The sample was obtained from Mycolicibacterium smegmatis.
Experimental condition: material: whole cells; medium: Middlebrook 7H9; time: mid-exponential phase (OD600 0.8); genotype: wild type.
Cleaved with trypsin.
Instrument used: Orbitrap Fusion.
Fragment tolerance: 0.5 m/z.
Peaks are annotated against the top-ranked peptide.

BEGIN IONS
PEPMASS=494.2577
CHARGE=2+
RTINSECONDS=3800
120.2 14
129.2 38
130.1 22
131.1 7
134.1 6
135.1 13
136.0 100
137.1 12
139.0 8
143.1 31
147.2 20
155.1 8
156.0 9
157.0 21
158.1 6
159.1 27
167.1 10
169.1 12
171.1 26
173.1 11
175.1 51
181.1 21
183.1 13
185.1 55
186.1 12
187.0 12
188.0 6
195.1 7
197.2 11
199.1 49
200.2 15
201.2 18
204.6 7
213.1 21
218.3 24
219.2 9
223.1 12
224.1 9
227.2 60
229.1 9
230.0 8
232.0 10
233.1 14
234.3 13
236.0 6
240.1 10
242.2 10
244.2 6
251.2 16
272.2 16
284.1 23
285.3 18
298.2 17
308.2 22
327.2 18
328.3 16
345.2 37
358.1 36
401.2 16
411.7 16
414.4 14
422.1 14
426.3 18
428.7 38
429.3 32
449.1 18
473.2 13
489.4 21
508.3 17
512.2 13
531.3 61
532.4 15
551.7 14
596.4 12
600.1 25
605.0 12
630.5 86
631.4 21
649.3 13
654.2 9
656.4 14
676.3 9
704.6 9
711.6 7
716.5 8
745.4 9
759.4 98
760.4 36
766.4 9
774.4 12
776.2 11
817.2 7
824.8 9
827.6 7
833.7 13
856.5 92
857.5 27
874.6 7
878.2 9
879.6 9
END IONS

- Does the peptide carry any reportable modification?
  Negative.

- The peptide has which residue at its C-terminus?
  It is arginine (R).

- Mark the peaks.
  175.1 = y1 +R, 345.2 = y3 +GI, 531.3 = y4 +W, 630.5 = y5 +V, 759.4 = y6 +E, 856.5 = y7 +P, 428.7 = y7²⁺, 229.1 = b2 +MP, 358.1 = b3 +E, 327.2 = y3-H2O, 159.1 = imm. W, 532.4 = y4 13C, 631.4 = y5 13C, 760.4 = y6 13C, 857.5 = y7 13C

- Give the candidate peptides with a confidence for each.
  MPEVWGIR (firm)

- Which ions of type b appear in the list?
  b2 and b3.